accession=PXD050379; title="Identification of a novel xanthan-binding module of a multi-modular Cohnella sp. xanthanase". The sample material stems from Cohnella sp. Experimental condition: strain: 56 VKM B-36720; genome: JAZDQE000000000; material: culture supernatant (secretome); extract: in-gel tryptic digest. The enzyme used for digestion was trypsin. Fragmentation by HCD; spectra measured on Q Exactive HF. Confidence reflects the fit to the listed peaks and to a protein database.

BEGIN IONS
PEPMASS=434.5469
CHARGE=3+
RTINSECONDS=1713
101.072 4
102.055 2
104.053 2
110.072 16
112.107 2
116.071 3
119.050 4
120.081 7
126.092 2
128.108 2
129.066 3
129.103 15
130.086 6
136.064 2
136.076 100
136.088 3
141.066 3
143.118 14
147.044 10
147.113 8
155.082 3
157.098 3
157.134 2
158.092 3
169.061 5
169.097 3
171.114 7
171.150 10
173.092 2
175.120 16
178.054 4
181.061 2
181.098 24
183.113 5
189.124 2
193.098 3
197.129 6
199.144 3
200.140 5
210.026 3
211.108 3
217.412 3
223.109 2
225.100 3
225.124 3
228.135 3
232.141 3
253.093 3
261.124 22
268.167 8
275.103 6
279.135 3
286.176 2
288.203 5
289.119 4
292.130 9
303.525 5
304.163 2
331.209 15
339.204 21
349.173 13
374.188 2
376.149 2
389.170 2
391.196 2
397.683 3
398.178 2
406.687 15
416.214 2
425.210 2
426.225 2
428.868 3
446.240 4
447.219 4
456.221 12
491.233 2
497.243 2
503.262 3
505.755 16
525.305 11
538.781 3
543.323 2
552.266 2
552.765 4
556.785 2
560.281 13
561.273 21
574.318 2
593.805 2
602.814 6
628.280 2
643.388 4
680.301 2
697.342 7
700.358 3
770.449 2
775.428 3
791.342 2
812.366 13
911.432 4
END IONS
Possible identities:
- YQVVN[Deamidated]HNDVGR (confidence 0.99)
Mods: deamidation on N5
Theoretical neutral mass: 1300.6160 Da
Mass error: +2.2 ppm
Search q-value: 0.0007
Protein: Peroxiredoxin (KB449_19470, A0ABT6TJY9)
Observed mass: 1300.619 Da
Marked peaks:
- imm(Q), 101.072
- imm(H), 110.072
- internal VG-CO, 129.103
- imm(Y), 136.076
- internal VG, 157.098
- y1-NH3, 158.092
- internal VV-CO, 171.150
- y1, 175.120
- internal VV, 199.144
- internal QV-CO, 200.140
- internal N[Deamidated]H-CO, 225.100
- internal QV, 228.135
- y2, 232.141
- internal N[Deamidated]H, 253.093
- b2-NH3, 275.103
- b2, 292.130
- y3, 331.209
- y6(2+), 349.173
- b3, 391.196
- y7-H2O(2+), 397.683
- y7-NH3(2+), 398.178
- y7(2+), 406.687
- precursor-NH3(3+), 428.868
- y4, 446.240
- y8-H2O(2+), 447.219
- y8(2+), 456.221
- y9-NH3(2+), 497.243
- y9(2+), 505.755
- y5, 560.281
- y10-NH3(2+), 561.273
- y6, 697.342
- y7, 812.366
- y8, 911.432